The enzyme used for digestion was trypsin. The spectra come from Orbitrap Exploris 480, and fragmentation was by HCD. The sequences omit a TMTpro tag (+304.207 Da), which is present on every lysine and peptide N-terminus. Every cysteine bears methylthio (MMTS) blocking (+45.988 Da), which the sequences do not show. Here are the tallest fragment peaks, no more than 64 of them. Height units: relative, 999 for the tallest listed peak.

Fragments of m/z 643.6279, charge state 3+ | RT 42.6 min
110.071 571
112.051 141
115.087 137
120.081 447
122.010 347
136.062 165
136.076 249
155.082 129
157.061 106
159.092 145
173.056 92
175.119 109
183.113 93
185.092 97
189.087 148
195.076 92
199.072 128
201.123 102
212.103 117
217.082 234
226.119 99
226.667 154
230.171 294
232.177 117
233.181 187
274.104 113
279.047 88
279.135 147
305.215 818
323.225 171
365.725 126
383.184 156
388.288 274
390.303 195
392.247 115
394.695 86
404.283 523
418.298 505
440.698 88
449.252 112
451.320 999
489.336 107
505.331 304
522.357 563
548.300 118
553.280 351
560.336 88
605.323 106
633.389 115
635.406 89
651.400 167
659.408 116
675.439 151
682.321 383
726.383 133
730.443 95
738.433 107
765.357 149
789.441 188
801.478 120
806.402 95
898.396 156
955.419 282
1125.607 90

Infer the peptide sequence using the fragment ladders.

The precursor sits at m/z 643.6279 with charge 3+, so the neutral mass is 1927.862 Da.

Starting from water plus a proton (19.018), the y series reads from the C-terminus:
y1 451.320: +432.302 = K(+304.21)
y2 522.357: +71.037 = A
y3 651.400: +129.043 = E
y4 738.433: +87.033 = S
Subtract the last y ion from the whole peptide (MH+): 1190.44 = a stretch that the mass alone does not identify

The b series is read from the N-terminus and starts from a proton (1.007):
b1 404.283: +403.276 = V with the terminal +304.21
b2 553.280: +148.997 = C(+45.99)
b3 682.321: +129.041 = E
b5 898.396: +216.075 = tentatively D + T, or E + S, order unknown
b6 955.419: +57.023 = G

b 955.419 plus y 738.433 differs from the neutral mass plus two protons by 236.02 = tentatively C(+45.99) + S, order unknown

Result: VCE(216.075 Da)G(236.02 Da)SEAK, incomplete where a mass is shown.

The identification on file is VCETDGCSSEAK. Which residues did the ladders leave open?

The gap of 216.075 is TD, calculated 216.075.
The gap of 236.02 is C(mmts)S, calculated 236.029.
Its calculated mass is 1927.864 Da, and the precursor gives 1927.862.

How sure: 0.99
Peak assignments:
274.10 int(TDG)
305.22 whole tag
404.28 b1
451.32 y1
505.33 y2-NH3
522.36 y2
553.28 b2
633.39 y3-H2O
651.40 y3
682.32 b3
738.43 y4
765.36 b4-H2O
898.40 b5
955.42 b6